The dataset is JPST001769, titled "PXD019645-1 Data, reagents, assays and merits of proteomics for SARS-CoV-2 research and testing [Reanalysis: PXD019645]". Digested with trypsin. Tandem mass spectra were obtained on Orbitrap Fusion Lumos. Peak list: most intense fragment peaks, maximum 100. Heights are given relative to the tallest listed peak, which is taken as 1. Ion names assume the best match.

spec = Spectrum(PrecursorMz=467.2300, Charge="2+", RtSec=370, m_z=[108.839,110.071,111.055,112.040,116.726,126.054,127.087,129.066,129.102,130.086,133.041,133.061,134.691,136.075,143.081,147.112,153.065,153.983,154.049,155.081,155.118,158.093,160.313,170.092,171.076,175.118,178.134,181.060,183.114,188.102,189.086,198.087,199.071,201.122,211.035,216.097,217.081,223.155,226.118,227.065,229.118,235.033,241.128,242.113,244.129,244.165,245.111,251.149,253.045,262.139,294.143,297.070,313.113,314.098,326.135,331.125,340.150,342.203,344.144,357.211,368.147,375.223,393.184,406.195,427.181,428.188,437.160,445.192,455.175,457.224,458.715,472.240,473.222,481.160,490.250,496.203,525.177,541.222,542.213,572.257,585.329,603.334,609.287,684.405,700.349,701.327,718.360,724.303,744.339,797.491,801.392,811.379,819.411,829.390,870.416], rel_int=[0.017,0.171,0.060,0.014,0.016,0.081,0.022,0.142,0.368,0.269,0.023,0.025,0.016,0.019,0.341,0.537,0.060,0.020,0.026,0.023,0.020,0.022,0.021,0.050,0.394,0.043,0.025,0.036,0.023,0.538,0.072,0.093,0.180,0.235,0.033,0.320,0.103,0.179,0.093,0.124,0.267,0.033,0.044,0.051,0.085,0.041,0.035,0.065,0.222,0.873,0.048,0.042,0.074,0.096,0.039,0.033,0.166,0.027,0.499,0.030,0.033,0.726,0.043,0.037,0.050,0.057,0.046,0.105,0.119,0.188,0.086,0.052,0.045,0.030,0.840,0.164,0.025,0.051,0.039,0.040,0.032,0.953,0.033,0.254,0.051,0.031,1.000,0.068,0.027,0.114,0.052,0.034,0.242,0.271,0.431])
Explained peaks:
147.112 → y1 +K
262.139 → y2 +D
375.223 → y3 +L
490.250 → y4 +D
603.334 → y5 +L
718.360 → y6 +D
819.411 → y7 +T
216.097 → b2 +NT
331.125 → b3 +D
129.102 → y1-H2O
130.086 → y1-NH3
244.129 → y2-H2O
245.111 → y2-NH3
357.211 → y3-H2O
472.240 → y4-H2O
473.222 → y4-NH3
585.329 → y5-H2O
700.349 → y6-H2O
701.327 → y6-NH3
801.392 → y7-H2O
198.087 → b2-H2O
199.071 → b2-NH3
313.113 → b3-H2O
314.098 → b3-NH3
427.181 → b4-NH3
541.222 → b5-H2O
542.213 → b5-NH3
188.102 → a2
458.715 → precursor-NH3++
189.086 → internal TD-CO
201.122 → internal DL-CO
217.081 → internal TD
229.118 → internal DL
342.203 → internal LDL
344.144 → internal DLD
445.192 → internal TDLD
Candidate sequences:
* NTDLDLDK	50%
* NTDIDLDK	50%
The I/L forms fit the peaks equally well.
Measured neutral mass: 932.445 Da